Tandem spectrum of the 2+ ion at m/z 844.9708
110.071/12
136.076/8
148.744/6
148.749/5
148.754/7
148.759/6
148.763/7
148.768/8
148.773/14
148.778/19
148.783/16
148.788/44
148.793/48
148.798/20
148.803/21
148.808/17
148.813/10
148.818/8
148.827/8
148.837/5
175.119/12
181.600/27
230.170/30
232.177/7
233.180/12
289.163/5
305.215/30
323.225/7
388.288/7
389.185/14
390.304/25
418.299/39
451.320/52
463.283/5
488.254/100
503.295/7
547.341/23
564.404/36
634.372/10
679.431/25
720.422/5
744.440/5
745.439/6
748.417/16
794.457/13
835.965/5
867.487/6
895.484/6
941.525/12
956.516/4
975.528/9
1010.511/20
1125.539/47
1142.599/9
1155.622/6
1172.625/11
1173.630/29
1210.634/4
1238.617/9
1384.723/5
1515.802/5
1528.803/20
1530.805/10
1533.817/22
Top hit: [TMTpro]-LESNFDDIK[TMTpro], probability 99%
Intensity explained: 38%
Cleavages seen: 8 of 8
From protein: Dihydropyrimidine dehydrogenase [NADP(+)] (Dpyd, Q8CHR6)
Residues: 55-63
Taxon: Mus musculus
Order not fixed by the main ion series: none
Ions assigned:
305.215	whole tag
390.304	a1
418.299	b1
451.320	y1
547.341	b2
564.404	y2
634.372	b3
679.431	y3
720.422	a4
748.417	b4
794.457	y4
835.965	prec-H2O++
867.487	a5
895.484	b5
941.525	y5
1010.511	b6
1125.539	b7
1142.599	y7
1210.634	a8
1238.617	b8

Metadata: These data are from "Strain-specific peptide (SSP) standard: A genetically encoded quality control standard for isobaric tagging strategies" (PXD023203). This one is from Mus musculus. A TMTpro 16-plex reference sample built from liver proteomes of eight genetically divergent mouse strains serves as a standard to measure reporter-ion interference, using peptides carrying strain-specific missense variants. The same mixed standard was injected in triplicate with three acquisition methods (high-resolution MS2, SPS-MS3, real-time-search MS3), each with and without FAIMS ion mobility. Sample conditions: material: liver; mixed channels: liver from 8 mouse strains (129S1/SvImJ, A/J, C57BL/6J, CAST/EiJ, NOD/ShiLtJ, NZO/HlLtJ, PWK/PhJ, WSB/EiJ). For digestion, trypsin was used. Fragmentation: HCD; instrument: Orbitrap Eclipse.